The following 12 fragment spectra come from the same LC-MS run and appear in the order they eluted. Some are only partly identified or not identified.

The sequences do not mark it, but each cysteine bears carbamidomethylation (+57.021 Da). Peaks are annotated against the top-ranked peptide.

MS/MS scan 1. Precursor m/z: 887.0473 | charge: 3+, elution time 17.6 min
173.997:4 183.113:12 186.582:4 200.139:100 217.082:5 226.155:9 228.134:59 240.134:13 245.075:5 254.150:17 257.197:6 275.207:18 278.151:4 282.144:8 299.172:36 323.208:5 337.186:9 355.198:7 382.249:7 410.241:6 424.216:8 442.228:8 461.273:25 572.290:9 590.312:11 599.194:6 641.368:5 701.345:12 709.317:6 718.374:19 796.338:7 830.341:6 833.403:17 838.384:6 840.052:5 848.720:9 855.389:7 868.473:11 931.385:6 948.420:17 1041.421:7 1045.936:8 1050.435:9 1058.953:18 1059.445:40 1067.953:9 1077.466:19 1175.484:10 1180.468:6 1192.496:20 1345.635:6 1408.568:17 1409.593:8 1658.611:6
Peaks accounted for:
200.139 a2
217.082 internal SE
226.155 internal KP
228.134 b2
245.075 internal ED
254.150 b5-NH3²⁺
257.197 y2-H2O
275.207 y2
282.144 b3-NH3
299.172 b3
355.198 internal PGVT
410.241 b4-NH3
442.228 internal PGVTS
461.273 y4
590.312 y5
701.345 y6-NH3
718.374 y6
833.403 y7
931.385 y8-NH3
948.420 y8
1059.445 y9-H2O
1067.953 y20-H3PO4²⁺
1077.466 y9
1175.484 y10-NH3
1192.496 y10
1408.568 y12
ID: NLAKPGVTSTS(+79.97)DSEDEDDQEGEKK [0.30] or NLAKPGVTS(+79.97)TSDSEDEDDQEGEKK [0.25] or NLAKPGVTST(+79.97)SDSEDEDDQEGEKK [0.25] or NLAKPGVT(+79.97)STSDSEDEDDQEGEKK [0.15]
Too few site-determining ions to place the modification firmly.

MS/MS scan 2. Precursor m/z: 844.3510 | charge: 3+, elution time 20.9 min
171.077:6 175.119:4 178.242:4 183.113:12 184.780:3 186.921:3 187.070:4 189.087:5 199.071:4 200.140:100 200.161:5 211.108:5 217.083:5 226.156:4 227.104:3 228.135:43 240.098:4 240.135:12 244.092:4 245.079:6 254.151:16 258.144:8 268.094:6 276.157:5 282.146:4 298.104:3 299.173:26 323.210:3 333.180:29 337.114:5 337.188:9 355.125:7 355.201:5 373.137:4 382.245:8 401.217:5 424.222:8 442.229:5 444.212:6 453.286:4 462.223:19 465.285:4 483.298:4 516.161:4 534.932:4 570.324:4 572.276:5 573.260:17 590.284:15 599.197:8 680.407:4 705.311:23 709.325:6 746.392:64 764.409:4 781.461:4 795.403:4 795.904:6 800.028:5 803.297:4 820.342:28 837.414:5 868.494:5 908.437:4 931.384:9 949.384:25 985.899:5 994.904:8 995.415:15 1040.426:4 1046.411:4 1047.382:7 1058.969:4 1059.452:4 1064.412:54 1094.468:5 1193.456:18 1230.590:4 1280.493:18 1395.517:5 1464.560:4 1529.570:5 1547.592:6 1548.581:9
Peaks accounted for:
171.077 internal TS-H2O
189.087 internal TS
199.071 internal SE-H2O
200.140 a2
211.108 b2-NH3
217.083 internal SE
226.156 internal KP
228.135 b2
245.079 internal ED
254.151 b5-NH3²⁺
258.144 y2-H2O
276.157 y2
282.146 b3-NH3
299.173 b3
333.180 y3
355.125 internal DQE-H2O
355.201 internal PGVT
373.137 internal DQE
444.212 y4-H2O
462.223 y4
572.276 y5-H2O
573.260 y5-NH3
590.284 y5
680.407 b7
705.311 y6
781.461 b8
820.342 y7
868.494 b9
931.384 y8-H2O
949.384 y8
1046.411 y9-H2O
1047.382 y9-NH3
1064.412 y9
1193.456 y10
1280.493 y11
1395.517 y12
ID: NLAKPGVTSTS(+79.97)DSEDEDDQEGEK [0.55] or NLAKPGVTST(+79.97)SDSEDEDDQEGEK [0.30] or NLAKPGVTS(+79.97)TSDSEDEDDQEGEK [0.10]
Too few site-determining ions to place the modification firmly.

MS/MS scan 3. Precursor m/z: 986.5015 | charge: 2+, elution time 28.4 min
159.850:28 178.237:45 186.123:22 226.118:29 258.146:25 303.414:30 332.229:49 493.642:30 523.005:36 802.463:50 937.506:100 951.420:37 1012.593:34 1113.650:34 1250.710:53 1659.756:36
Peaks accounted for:
186.123 internal GK
226.118 internal PQ
332.229 y3
802.463 y14²⁺
937.506 precursor-H3PO4²⁺
1113.650 y10
1250.710 y11
ID: SNS(+79.97)PQKHTPVLELEGKK [0.55] or S(+79.97)NSPQKHTPVLELEGKK [0.30]
Too few site-determining ions to place the modification firmly.

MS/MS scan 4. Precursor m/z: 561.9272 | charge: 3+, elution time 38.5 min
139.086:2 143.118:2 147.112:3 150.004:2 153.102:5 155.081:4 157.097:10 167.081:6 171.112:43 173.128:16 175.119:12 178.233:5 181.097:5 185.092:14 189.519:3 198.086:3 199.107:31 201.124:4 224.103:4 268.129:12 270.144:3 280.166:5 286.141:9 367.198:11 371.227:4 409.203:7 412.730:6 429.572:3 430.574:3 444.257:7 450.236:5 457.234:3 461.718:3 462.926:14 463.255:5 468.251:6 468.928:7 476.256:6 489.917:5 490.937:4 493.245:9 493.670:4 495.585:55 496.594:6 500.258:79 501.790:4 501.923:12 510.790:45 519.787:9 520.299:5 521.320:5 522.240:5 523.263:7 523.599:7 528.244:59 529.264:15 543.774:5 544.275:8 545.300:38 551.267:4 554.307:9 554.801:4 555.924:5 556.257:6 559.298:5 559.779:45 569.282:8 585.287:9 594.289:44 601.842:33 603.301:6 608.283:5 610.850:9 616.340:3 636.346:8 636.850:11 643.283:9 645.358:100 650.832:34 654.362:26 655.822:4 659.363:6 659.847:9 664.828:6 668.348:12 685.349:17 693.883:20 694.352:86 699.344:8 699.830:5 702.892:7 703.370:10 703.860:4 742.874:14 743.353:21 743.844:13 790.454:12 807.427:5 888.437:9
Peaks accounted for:
157.097 internal PS-CO
167.081 internal PS-H2O
171.112 a2
173.128 internal SI-CO
175.119 y1
181.097 b2-H2O
185.092 internal PS
199.107 b2
201.124 internal SI
268.129 b3-H2O
286.141 b3
412.730 y7-H3PO4²⁺
461.718 y7²⁺
468.251 b5-H3PO4
500.258 y4
510.790 y9-H3PO4²⁺
528.244 y13³⁺
529.264 precursor-H3PO4³⁺
543.774 b10-H3PO4²⁺
551.267 y9-NH3²⁺
555.924 precursor-H2O³⁺
556.257 precursor-NH3³⁺
559.779 y9²⁺
569.282 y5-H3PO4
594.289 y10-H3PO4²⁺
643.283 y10²⁺
650.832 y11-H3PO4²⁺
668.348 y6-H3PO4
694.352 y12-H3PO4²⁺
699.830 y11²⁺
742.874 y13-H3PO4²⁺
ID: TPSIS(+79.97)PVRVS(+79.97)PNNR [0.99]

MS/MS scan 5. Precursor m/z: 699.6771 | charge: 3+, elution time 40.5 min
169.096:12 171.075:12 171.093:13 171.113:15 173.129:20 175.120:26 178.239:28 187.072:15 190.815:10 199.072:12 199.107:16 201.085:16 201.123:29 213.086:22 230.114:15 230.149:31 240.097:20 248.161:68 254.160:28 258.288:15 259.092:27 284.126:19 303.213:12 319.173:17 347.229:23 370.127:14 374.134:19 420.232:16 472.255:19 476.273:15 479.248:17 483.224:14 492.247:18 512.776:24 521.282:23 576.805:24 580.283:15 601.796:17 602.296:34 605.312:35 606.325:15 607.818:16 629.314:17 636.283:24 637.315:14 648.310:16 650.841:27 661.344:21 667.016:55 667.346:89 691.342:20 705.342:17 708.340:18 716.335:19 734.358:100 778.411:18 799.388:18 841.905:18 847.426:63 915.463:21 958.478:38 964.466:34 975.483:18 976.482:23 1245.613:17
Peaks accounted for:
171.113 b2
230.149 y2-H2O
248.161 y2
347.229 y3
476.273 y4
479.248 y8-H2O²⁺
512.776 b10-H3PO4²⁺
576.805 b11-H3PO4²⁺
605.312 y5
667.016 precursor-H3PO4³⁺
667.346 precursor-H3PO4³⁺ iso1
716.335 y6-H2O
734.358 y6
847.426 y7
958.478 y8-NH3
975.483 y8
ID: GLKEQKAS(+79.97)AEQIEEEVTK [0.90]

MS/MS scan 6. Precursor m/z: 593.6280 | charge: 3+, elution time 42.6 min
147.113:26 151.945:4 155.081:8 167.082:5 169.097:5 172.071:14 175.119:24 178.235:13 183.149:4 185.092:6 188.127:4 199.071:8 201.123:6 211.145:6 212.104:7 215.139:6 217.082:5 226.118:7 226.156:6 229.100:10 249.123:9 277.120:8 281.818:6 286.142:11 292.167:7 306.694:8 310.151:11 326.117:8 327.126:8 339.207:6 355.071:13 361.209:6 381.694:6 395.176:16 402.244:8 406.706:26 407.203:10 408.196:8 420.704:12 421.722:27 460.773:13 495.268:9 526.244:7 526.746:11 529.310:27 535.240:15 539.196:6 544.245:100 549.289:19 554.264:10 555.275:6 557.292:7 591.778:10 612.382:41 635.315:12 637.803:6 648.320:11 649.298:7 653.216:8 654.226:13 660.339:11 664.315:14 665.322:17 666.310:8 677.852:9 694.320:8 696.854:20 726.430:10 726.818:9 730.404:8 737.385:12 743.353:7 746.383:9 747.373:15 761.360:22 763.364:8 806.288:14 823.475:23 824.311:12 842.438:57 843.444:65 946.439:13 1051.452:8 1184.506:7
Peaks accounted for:
155.081 b2-H2O
175.119 y1
306.694 y5²⁺
310.151 b3
402.244 y3
407.203 b4
460.773 y8²⁺
612.382 y5
726.430 y6
761.360 b8-H3PO4
823.475 y7
ID: ATHPPSST(+79.97)PPNPLLNR [0.45] or ATHPPSS(+79.97)TPPNPLLNR [0.35] or ATHPPS(+79.97)STPPNPLLNR [0.20]
Too few site-determining ions to place the modification firmly.

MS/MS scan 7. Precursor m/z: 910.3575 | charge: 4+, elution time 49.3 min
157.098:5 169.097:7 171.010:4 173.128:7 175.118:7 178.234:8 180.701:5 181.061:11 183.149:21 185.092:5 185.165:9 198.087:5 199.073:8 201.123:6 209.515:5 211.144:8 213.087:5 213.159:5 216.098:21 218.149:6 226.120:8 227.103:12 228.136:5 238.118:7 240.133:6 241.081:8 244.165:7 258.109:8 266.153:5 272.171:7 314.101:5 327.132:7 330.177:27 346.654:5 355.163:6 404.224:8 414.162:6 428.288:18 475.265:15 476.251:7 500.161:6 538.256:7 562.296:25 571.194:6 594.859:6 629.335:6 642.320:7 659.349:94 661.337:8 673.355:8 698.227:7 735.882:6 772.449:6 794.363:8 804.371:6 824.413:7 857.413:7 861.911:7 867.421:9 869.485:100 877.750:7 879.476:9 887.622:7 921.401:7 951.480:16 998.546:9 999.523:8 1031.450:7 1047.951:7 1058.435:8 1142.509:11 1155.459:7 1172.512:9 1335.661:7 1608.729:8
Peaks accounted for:
157.098 internal PS-CO
175.118 y1
183.149 internal PL-CO
185.092 internal PS
198.087 b2-H2O
199.073 b2-NH3
211.144 internal PL
216.098 b2
227.103 internal EP
258.109 internal QE
330.177 y7²⁺
355.163 internal QEP
404.224 y4
414.162 b4-H2O
475.265 y5
562.296 y6
642.320 y7-NH3
659.349 y7
869.485 y9
1155.459 b10
ID: SQSELDDQHDYDS(+79.97)VAS(+79.97)DEDTDQEPLPSAGATR [0.35] or SQSELDDQHDYDS(+79.97)VASDEDT(+79.97)DQEPLPSAGATR [0.10] or SQSELDDQHDY(+79.97)DSVAS(+79.97)DEDTDQEPLPSAGATR [0.10] or SQSELDDQHDY(+79.97)DS(+79.97)VASDEDTDQEPLPSAGATR [0.10]
Too few site-determining ions to place the modification firmly.

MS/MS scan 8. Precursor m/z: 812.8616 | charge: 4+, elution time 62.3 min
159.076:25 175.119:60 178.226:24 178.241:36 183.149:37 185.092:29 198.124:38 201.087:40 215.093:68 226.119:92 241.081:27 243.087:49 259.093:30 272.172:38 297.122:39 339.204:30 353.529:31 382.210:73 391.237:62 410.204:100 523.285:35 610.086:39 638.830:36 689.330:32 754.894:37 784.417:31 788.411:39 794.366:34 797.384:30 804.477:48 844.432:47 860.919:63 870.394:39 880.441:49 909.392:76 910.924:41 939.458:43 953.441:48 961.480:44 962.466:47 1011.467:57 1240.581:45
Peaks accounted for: none
ID: unidentified

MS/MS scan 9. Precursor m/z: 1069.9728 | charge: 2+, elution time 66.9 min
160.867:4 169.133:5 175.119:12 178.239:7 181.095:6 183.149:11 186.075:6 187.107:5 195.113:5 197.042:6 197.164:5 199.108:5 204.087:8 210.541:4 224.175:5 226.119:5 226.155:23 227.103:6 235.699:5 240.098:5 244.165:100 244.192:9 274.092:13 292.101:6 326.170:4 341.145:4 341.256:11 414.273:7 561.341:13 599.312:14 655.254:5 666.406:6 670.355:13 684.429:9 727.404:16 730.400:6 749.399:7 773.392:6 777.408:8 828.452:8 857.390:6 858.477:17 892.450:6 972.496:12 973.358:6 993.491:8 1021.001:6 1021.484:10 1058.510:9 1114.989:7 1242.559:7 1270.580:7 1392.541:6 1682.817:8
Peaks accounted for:
224.175 b2-H2O
226.155 y2-H2O
244.165 y2
341.256 b3
414.273 y4
561.341 y5
684.429 b6
777.408 y7
892.450 y8
ID: KIVETINS(+79.97)DS(+79.97)DSEFGIPK [0.70] or KIVETINS(+79.97)DSDS(+79.97)EFGIPK [0.05] or KIVETINSDS(+79.97)DS(+79.97)EFGIPK [0.05]
Too few site-determining ions to place the modification firmly.

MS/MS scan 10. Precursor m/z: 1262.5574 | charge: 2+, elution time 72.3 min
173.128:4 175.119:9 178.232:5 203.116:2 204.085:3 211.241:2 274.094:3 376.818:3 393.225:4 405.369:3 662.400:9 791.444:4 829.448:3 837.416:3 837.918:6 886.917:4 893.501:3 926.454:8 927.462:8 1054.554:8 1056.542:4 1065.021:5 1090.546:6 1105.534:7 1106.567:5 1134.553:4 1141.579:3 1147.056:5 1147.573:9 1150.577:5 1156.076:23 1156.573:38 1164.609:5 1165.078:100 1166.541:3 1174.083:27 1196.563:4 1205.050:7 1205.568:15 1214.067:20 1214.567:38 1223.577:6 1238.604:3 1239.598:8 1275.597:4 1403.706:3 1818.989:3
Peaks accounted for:
173.128 a2
175.119 y1
393.225 y3
662.400 y6
791.444 y7
926.454 b8
927.462 b8 iso1
1054.554 b9
1090.546 y10-H3PO4
1238.604 b11-H3PO4
ID: SLPELDRDKS(+79.97)DSET(+79.97)EGLVFAR [0.45] or SLPELDRDKS(+79.97)DS(+79.97)ETEGLVFAR [0.40]
Too few site-determining ions to place the modification firmly.

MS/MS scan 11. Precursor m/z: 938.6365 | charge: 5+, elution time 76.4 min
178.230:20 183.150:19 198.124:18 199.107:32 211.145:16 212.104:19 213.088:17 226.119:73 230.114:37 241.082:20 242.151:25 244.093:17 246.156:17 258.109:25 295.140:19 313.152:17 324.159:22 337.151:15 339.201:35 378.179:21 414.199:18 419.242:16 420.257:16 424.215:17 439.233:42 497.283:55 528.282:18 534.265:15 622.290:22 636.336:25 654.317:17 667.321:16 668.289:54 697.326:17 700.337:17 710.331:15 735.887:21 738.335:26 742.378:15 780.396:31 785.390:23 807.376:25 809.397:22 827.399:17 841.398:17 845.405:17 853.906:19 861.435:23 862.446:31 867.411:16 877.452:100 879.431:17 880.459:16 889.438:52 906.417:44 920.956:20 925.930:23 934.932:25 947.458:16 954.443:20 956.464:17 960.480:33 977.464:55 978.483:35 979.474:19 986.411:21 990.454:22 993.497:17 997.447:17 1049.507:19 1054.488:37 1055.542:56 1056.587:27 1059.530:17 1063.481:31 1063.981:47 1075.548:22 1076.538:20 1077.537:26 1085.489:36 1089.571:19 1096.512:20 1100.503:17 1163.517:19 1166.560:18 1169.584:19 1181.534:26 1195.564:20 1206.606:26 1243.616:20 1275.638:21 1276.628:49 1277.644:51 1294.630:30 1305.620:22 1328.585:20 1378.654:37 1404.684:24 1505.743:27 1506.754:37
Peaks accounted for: none
ID: no reliable match

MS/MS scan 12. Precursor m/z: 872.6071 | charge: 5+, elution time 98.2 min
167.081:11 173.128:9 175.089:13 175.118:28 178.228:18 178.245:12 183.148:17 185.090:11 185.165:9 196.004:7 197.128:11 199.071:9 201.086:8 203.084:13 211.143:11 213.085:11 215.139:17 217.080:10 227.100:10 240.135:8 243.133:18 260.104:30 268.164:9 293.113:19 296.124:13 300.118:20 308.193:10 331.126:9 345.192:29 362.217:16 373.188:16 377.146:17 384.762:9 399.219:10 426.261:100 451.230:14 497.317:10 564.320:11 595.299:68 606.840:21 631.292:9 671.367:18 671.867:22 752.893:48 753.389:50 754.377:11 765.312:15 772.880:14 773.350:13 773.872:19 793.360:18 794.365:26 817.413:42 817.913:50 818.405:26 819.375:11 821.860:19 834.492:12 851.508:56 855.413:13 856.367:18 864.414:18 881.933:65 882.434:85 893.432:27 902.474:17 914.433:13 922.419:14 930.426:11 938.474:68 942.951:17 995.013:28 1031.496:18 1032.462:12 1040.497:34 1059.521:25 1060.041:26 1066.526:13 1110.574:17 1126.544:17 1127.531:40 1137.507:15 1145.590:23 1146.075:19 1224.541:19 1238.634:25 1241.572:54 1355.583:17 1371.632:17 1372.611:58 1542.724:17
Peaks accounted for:
183.148 a2
211.143 b2
308.193 b3
426.261 y7²⁺
497.317 y4
606.840 y10²⁺
671.367 y11²⁺
671.867 y11²⁺ iso1
752.893 y12²⁺
753.389 y12²⁺ iso1
817.413 y13²⁺
817.913 y13²⁺ iso1
821.860 b14-H3PO4²⁺
834.492 y7-NH3
851.508 y7
881.933 y14²⁺
882.434 y14²⁺ iso1
902.474 b8-H3PO4
938.474 y15²⁺
995.013 y16²⁺
1059.521 y17²⁺
1145.590 y19²⁺
1372.611 b34³⁺
ID: LPPIHQFS(+79.97)IES(+79.97)DTDLSETAELIEEYEVFDPTRPRPK [0.30] or LPPIHQFS(+79.97)IESDTDLS(+79.97)ETAELIEEYEVFDPTRPRPK [0.30] or LPPIHQFS(+79.97)IESDT(+79.97)DLSETAELIEEYEVFDPTRPRPK [0.15]
Too few site-determining ions to place the modification firmly.

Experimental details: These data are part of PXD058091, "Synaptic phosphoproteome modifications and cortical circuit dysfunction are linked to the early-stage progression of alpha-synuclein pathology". The specimen is from Mus musculus. Protein digestion was performed with trypsin. Instrument: Orbitrap Fusion Lumos; fragmentation: HCD.